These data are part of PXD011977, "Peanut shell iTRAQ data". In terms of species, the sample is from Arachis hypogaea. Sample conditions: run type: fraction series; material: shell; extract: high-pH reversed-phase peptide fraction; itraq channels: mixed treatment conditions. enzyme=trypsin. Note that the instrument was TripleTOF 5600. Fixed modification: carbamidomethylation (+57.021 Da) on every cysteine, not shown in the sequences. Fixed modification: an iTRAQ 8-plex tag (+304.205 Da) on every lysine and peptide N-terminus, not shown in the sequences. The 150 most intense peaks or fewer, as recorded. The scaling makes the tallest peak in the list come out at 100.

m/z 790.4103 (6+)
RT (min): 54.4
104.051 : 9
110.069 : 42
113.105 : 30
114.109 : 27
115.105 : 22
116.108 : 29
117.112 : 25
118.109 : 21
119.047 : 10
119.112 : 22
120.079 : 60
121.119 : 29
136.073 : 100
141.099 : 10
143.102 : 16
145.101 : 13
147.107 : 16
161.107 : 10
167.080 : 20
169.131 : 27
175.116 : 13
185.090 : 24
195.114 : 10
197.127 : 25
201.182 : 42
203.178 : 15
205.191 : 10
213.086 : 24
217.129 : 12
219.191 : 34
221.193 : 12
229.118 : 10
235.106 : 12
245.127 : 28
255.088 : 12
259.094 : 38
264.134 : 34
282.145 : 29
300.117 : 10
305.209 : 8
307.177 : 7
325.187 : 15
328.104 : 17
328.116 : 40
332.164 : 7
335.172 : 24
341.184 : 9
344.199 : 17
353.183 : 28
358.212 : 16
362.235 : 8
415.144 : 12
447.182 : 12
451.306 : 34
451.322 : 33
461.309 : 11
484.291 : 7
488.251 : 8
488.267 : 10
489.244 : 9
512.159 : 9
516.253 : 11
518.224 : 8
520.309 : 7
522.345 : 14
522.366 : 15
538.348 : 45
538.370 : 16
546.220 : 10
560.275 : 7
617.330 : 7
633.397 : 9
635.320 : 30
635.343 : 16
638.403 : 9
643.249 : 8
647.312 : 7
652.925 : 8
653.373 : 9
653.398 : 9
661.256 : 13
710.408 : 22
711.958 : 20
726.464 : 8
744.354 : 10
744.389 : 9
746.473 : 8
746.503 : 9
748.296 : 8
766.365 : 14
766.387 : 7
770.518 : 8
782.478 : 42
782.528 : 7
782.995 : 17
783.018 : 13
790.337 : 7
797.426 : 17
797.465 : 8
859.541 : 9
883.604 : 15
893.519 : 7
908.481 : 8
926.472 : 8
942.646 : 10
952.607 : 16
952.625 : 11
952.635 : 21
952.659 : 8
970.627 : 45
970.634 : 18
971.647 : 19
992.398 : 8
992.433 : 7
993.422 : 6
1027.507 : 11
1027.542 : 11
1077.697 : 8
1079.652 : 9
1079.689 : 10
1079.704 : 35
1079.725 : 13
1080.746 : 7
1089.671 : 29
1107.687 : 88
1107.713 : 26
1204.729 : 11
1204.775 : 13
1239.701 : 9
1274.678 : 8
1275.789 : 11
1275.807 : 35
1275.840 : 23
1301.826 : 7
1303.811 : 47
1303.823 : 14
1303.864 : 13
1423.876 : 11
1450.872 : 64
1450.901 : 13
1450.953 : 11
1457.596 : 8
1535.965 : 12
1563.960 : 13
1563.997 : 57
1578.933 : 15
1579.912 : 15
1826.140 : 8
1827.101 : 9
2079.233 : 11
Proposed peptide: RVPILSHPVFLPPSAYIDSPDDFADSPFILVTESGN[+0.9840]SK
Match probability: 90%
Other possibilities: none found
Molecular formula: C204[13C]14H334N50[15N]2O65; Theoretical neutral mass: 4736.4839 Da; Precursor mass error: -13.9 ppm
Labelled peaks: [(110.07, "imm H"), (113.11, "reporter ion"), (114.11, "reporter ion"), (115.11, "reporter ion"), (116.11, "reporter ion"), (117.11, "reporter ion"), (118.11, "reporter ion"), (119.11, "reporter ion"), (121.12, "reporter ion"), (136.07, "imm Y"), (264.13, "int PPS-H2O"), (282.15, "int PPS"), (300.12, "int DSP"), (305.21, "intact tag"), (353.18, "int PPSA"), (358.21, "int FLP"), (415.14, "int DSPD"), (447.18, "int DSPF"), (451.32, "y1"), (461.31, "b1"), (484.29, "b10 3+"), (538.35, "y2"), (546.22, "int PDDFA"), (653.37, "y3"), (710.41, "y4"), (770.52, "b4"), (782.48, "b11 2+"), (797.43, "y5"), (883.60, "b5"), (926.47, "y6"), (952.63, "b6-H2O"), (970.63, "b6"), (1027.51, "y7"), (1079.69, "a7"), (1089.67, "b7-H2O"), (1107.69, "b7"), (1204.73, "b8"), (1275.81, "a9"), (1303.81, "b9"), (1450.87, "b10"), (1535.97, "a11"), (1563.96, "b11"), (1827.10, "b14-H2O"), (2079.23, "b16")]